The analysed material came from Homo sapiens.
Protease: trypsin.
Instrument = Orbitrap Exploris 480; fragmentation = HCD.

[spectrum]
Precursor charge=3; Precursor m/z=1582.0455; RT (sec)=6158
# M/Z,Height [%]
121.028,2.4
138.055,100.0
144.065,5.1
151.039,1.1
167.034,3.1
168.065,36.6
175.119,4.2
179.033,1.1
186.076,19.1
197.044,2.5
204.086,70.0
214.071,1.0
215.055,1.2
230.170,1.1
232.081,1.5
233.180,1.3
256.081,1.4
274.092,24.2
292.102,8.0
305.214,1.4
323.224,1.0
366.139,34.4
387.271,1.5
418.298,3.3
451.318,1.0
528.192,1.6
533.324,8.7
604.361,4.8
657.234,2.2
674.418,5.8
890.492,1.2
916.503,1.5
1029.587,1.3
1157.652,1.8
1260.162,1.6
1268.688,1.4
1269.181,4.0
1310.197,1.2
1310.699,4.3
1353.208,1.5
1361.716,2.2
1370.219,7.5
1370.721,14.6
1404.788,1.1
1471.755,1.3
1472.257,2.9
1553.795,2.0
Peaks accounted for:
* 175.119 = y1 +R
* 387.271 = y3 +LV
* 674.418 = y6 +STV
* 890.492 = y8 +TD
* 418.298 = b1 +[TMTpro]-L
* 533.324 = b2 +D
* 604.361 = b3 +A
* 916.503 = b6 +PTN
* 1029.587 = b7 +L
* 1157.652 = b8 +Q
* 138.055 = HexNAc fragment oxonium
* 144.065 = HexNAc fragment oxonium
* 168.065 = HexNAc-2H2O oxonium
* 186.076 = HexNAc-H2O oxonium
* 204.086 = HexNAc oxonium
* 274.092 = NeuAc-H2O oxonium
* 292.102 = NeuAc oxonium
* 366.139 = HexHexNAc oxonium
* 528.192 = Hex2HexNAc oxonium
* 657.234 = HexHexNAcNeuAc oxonium
* 1268.688 = Y0++
* 1370.219 = Y1++
* 1471.755 = Y2++
* 305.214 = cleaved tag
* 1269.181 = Y0++ iso1
* 1370.721 = Y1++ iso1
* 1472.257 = Y2++ iso1
ID: [TMTpro]-LDAPTNLQFVNETDSTVLVR with an N-glycan of about 2206 Da, composition not settled, taking the precursor as the M+2 isotope peak (0.90)